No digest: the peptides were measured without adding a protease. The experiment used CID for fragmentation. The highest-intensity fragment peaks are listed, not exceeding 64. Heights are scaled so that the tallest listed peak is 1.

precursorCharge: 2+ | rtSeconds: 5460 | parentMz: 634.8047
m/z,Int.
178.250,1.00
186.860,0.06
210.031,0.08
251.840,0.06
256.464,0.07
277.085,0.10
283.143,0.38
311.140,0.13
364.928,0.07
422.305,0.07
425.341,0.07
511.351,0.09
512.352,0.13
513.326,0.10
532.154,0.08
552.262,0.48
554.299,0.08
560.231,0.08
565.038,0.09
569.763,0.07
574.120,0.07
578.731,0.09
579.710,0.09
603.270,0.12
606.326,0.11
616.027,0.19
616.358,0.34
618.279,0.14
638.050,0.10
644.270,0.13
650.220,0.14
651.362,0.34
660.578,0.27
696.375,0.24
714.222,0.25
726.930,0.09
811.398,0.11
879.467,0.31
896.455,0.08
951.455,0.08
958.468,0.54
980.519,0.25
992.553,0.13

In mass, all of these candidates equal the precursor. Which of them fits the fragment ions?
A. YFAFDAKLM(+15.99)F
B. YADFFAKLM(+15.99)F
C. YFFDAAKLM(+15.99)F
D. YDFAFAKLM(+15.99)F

Answer: C

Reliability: secure
Peaks accounted for: y8 (958.468); b9++ (552.262); a2 (283.143); y6 (696.375); b2 (311.140); b5 (644.270); y7 (811.398); y4 (554.299)